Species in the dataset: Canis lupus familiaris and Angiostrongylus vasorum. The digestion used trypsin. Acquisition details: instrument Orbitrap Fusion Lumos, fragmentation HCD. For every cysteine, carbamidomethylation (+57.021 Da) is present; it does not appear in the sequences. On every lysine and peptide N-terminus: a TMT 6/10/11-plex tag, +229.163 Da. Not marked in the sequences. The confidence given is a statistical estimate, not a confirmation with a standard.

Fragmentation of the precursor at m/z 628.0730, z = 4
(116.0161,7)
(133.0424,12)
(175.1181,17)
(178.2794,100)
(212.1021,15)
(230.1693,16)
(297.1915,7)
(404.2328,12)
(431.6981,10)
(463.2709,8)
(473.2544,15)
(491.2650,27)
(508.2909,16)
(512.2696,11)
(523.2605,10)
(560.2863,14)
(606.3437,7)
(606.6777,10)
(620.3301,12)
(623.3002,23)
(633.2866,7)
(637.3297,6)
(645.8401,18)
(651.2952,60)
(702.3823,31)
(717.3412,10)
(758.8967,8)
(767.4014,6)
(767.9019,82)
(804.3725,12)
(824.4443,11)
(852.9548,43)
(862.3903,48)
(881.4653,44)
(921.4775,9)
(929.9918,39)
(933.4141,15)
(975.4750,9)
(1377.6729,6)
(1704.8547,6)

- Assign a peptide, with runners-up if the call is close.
  SSSCPGGIMLKESGHGYQR
Confidence: 99%

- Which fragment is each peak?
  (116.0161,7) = ?
(133.0424,12) = imm. C(cam)
(175.1181,17) = y1
(178.2794,100) = ?
(212.1021,15) = int. PGG
(230.1693,16) = tag ion
(297.1915,7) = ?
(404.2328,12) = b2
(431.6981,10) = ?
(463.2709,8) = a3
(473.2544,15) = b3-H2O
(491.2650,27) = b3
(508.2909,16) = ?
(512.2696,11) = y11^3+
(523.2605,10) = y4
(560.2863,14) = ?
(606.3437,7) = ?
(606.6777,10) = ?
(620.3301,12) = y15^3+
(623.3002,23) = a4
(633.2866,7) = b4-H2O
(637.3297,6) = y9-NH3^2+
(645.8401,18) = y9^2+
(651.2952,60) = b4
(702.3823,31) = y10^2+
(717.3412,10) = y6
(758.8967,8) = y11-H2O^2+
(767.4014,6) = ?
(767.9019,82) = y11^2+
(804.3725,12) = y7
(824.4443,11) = y12^2+
(852.9548,43) = y13^2+
(862.3903,48) = b7
(881.4653,44) = y14^2+
(921.4775,9) = y15-NH3^2+
(929.9918,39) = y15^2+
(933.4141,15) = y8
(975.4750,9) = b8
(1377.6729,6) = ?
(1704.8547,6) = ?

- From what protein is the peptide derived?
  Apolipoprotein M (APOM, A0A8C0MAQ8, Canis lupus), residues 125 to 143; it is shared, with other genes numbering 1.